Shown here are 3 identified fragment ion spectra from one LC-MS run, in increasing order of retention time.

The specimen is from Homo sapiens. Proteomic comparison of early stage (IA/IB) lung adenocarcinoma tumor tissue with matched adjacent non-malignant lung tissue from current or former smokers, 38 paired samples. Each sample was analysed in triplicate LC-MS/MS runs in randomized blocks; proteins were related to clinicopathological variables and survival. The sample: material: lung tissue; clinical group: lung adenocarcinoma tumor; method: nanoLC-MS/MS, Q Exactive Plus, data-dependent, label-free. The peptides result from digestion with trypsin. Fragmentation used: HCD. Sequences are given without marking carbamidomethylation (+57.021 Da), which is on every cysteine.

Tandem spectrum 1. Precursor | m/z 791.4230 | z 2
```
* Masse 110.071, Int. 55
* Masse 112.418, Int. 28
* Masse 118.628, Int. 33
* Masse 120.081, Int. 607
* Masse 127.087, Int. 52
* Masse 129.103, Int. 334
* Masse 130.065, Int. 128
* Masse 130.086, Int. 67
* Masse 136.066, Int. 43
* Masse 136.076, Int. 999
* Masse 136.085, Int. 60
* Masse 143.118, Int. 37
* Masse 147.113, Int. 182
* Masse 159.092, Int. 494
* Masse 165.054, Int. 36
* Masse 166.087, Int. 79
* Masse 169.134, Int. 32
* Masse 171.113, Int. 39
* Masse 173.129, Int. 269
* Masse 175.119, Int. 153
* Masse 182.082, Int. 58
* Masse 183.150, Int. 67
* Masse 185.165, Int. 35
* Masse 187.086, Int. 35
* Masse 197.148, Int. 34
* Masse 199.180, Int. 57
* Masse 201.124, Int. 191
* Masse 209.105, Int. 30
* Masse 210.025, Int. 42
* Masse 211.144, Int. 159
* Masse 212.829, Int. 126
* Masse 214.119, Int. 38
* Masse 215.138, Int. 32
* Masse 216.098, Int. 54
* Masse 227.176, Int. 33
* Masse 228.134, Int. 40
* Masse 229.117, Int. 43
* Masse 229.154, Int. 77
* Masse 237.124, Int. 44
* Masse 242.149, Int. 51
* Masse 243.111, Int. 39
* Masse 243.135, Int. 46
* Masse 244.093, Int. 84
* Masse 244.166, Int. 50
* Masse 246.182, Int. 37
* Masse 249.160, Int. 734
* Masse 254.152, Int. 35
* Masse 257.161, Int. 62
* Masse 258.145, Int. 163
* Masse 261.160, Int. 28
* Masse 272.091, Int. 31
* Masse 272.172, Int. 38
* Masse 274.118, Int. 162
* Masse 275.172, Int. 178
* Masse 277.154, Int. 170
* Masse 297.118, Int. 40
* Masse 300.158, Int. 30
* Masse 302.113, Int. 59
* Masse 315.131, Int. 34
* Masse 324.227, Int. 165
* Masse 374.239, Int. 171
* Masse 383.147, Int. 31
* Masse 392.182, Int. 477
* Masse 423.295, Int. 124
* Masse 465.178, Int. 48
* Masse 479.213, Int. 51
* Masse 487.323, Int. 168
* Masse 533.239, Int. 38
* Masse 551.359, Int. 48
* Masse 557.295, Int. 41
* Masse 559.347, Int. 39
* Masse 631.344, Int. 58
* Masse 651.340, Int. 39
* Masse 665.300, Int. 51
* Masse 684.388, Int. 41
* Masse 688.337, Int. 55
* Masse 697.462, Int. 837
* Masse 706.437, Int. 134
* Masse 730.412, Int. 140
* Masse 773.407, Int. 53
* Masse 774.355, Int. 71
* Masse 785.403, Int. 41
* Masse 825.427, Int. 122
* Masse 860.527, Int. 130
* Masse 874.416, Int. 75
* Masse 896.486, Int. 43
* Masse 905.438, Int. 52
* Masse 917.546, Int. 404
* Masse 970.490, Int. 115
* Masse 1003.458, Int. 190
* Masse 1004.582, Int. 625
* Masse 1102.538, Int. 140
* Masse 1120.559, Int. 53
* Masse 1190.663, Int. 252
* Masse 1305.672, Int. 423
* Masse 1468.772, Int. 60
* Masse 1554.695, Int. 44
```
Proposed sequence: IYN[Deamidated]WSGYPLLVQK
Estimated confidence: confident, 99%
Also possible: none found
Identified fragments: {"129.103": "y1-H2O", "130.086": "y1-NH3", "136.076": "imm. Y", "147.113": "y1", "159.092": "imm. W", "183.150": "PL-CO internal", "199.180": "LL-CO internal", "211.144": "PL internal", "227.176": "LL internal", "228.134": "VQ internal", "249.160": "a2", "257.161": "y2-H2O", "258.145": "y2-NH3", "274.118": "WS internal", "275.172": "y2", "277.154": "b2", "302.113": "N[Deamidated]W internal", "324.227": "PLL internal", "374.239": "y3", "392.182": "b3", "423.295": "PLLV internal", "465.178": "YN[Deamidated]W internal", "487.323": "y4", "551.359": "PLLVQ internal", "665.300": "b5", "697.462": "y6", "860.527": "y7", "917.546": "y8", "1004.582": "y9", "1190.663": "y10", "1305.672": "y11", "1468.772": "y12"}

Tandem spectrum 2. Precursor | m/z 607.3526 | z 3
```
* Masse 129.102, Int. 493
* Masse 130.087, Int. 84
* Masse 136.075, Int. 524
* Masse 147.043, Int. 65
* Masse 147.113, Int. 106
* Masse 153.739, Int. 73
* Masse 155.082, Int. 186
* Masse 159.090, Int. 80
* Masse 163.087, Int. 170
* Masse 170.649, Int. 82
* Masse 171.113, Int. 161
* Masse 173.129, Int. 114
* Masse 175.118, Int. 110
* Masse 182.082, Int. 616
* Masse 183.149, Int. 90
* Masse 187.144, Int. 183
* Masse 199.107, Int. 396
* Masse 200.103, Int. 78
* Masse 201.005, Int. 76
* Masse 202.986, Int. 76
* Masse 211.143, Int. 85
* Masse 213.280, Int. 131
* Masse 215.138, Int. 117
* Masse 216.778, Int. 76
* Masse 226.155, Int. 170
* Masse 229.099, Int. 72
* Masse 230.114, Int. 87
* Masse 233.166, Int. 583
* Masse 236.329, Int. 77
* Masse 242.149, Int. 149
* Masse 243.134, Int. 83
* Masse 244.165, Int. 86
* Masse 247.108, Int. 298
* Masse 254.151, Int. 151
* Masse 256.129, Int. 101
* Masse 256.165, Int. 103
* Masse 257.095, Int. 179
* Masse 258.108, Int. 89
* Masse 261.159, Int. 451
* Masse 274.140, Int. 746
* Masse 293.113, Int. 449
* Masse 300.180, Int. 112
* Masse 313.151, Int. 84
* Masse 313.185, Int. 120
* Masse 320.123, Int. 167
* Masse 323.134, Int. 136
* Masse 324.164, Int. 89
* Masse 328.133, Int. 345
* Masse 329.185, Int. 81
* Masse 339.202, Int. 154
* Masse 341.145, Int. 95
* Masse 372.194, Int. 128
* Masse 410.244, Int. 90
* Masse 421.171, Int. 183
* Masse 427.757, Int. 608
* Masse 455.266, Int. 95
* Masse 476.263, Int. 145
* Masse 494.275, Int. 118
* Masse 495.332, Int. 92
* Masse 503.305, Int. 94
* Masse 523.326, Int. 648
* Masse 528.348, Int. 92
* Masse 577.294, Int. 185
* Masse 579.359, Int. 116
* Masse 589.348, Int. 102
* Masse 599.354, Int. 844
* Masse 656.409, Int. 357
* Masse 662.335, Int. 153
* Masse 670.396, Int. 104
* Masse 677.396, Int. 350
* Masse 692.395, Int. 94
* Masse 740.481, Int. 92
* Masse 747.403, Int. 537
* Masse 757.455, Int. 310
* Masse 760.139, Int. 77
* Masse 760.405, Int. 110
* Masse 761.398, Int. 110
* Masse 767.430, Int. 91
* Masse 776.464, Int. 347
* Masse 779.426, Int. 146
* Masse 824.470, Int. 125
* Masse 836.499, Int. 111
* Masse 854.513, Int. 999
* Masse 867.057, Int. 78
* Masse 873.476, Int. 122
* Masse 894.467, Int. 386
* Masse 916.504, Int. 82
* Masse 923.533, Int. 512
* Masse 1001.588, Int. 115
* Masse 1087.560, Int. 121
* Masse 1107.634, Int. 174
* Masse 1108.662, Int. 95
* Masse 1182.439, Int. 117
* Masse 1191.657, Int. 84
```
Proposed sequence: [Carbamyl]-FPGVGVLPGVPTGAGVKPK
Estimated confidence: probable, 90%
Also possible: none found
Identified fragments: {"129.102": "y1-H2O", "130.087": "y1-NH3", "147.113": "y1", "163.087": "a1", "226.155": "y2-H2O", "244.165": "y2", "256.165": "y5-NH3(2+)", "427.757": "y9(2+)", "528.348": "y5", "656.409": "y7", "757.455": "y8", "836.499": "y9-H2O", "854.513": "y9"}

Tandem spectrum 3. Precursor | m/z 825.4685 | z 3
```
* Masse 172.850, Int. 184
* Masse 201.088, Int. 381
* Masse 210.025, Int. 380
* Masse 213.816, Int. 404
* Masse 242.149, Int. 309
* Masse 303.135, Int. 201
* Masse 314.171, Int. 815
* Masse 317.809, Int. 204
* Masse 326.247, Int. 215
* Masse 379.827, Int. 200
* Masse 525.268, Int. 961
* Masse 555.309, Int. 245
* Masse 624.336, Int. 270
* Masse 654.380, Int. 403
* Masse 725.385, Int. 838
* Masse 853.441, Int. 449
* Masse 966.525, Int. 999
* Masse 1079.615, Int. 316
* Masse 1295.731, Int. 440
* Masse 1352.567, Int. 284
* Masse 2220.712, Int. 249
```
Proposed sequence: AELLQVLQSLEAVLIQTVYNTK selected as M+1
Estimated confidence: probable, 90%
Also possible: none found
Identified fragments: {"201.088": "b2", "242.149": "LQ internal", "314.171": "b3", "326.247": "VLI internal", "525.268": "y4", "555.309": "b5", "624.336": "y5", "654.380": "b6", "725.385": "y6", "853.441": "y7", "966.525": "y8", "1079.615": "y9", "1295.731": "b12"}